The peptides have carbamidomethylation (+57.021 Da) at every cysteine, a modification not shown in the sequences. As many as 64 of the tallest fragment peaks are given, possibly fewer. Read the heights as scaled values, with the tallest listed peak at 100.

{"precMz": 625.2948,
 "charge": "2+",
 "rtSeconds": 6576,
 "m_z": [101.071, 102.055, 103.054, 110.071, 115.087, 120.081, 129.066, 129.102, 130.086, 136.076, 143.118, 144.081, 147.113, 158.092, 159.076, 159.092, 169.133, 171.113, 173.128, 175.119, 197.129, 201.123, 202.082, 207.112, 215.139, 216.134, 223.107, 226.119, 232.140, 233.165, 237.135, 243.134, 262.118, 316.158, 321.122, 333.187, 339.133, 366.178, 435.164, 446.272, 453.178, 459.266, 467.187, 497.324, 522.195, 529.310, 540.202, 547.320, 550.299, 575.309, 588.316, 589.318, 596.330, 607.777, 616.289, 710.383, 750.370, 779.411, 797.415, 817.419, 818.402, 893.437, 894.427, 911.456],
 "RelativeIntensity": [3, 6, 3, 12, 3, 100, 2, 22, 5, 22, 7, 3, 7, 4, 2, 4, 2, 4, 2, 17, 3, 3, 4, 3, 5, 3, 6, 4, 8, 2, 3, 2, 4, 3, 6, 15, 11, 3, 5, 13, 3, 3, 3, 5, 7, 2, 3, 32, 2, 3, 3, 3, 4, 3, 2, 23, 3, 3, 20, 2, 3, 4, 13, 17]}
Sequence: [Formyl]-YFNSYTLTGR
Match probability: 0.85
Molecular formula: C57H80N14O18; Theoretical neutral mass: 1248.5775 Da; Precursor error: -2.0 ppm; Bonds covered: 8 of 9; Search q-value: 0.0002; Organism: Mus musculus; Measured neutral mass: 1248.575 Da
Fragment ions:
120.081,imm F
547.320,y5
710.383,y6
136.076,imm Y
797.415,y7
175.119,y1
911.456,y8
333.187,y3
894.427,y8-NH3
446.272,y4
339.133,b2
232.140,y2
522.195,b4-H2O
321.122,b2-H2O
435.164,b3-H2O
215.139,TL internal
262.118,FN internal
158.092,y1-NH3
202.082,NS internal
316.158,y3-NH3
779.411,y7-H2O
453.178,b3
197.129,TL-H2O internal
529.310,y5-H2O
159.076,TG internal
616.289,p-H2O++

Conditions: Sample source (organism): Mus musculus. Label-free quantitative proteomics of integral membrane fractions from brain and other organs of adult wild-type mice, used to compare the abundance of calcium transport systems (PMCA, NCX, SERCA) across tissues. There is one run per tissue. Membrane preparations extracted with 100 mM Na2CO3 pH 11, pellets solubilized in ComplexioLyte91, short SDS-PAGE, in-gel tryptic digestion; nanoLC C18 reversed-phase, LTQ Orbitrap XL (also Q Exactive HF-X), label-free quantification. Sample details: genotype: wild type; material: skeletal muscle; extract: integral membrane fraction (carbonate-extracted); time: adult. Digest: trypsin.